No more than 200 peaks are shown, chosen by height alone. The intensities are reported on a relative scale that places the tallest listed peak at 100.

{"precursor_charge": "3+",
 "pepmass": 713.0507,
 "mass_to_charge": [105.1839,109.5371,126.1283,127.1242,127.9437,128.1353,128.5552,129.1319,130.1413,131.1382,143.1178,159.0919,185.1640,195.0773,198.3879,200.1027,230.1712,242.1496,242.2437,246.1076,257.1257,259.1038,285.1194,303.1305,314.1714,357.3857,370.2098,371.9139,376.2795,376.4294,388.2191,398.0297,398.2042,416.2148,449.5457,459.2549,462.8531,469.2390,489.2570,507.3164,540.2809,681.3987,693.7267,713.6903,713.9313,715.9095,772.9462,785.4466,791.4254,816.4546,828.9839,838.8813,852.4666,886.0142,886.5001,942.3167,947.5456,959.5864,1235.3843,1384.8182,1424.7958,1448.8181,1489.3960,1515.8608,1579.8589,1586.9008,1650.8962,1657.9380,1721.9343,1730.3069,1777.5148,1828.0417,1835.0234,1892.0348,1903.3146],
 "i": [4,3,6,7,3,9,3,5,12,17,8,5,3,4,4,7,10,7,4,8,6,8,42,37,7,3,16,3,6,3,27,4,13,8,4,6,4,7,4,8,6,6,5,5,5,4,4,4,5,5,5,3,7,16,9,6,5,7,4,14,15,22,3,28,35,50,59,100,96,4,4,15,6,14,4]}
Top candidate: SGTGIAAMSVM(+15.99)RPELIMK(+229.16)
Chance of being right: 0.98
Calculated mass: 2136.1308 Da | Share of listed intensity explained: 75% | Bond coverage: 10 of 17 | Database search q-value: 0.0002 | Protein match: V-type proton ATPase 16 kDa proteolipid subunit c (Atp6v0c, P63082) | Residues: 37-54 | Organism: Mus musculus | Residues the ladder does not order: S1-T3, V10-R12, P13-I16
Peak assignments:
ion	m/z
y13-CH4SO+	1657.9380
y13+	1721.9343
y12+	1650.8962
y12-CH4SO+	1586.9008
b4-H2O+	285.1194
b4+	303.1305
y11+	1579.8589
y11-CH4SO+	1515.8608
a5+	388.2191
y10+	1448.8181
reporter	131.1382
y15-CH4SO+	1828.0417
y10-CH4SO+	1384.8182
y15+	1892.0348
b5-H2O+	398.2042
reporter	130.1413
whole tag	230.1712
reporter	128.1353
y2+	507.3164
b3+	246.1076
b5+	416.2148
y6+	959.5864
b6-H2O+	469.2390
internal-GIA	242.1496
y13-H2O++	852.4666
reporter	127.1242
b7-H2O+	540.2809
reporter	126.1283
y1+	376.2795
y9++	681.3987
y14+	1835.0234
reporter	129.1319
y10-H2O++	715.9095

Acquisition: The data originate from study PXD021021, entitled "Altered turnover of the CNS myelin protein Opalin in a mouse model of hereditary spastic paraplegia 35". Taxonomy: Mus musculus. Sample details: material: brain myelin; mixed conditions: wild type and FA2H knockout at 6, 13 and 17 months. The proteins had been digested by trypsin. The experiment used LTQ Orbitrap Velos as its mass spectrometer. Multiply charged fragments may be listed at their singly charged m/z, since the data were charge-deconvoluted.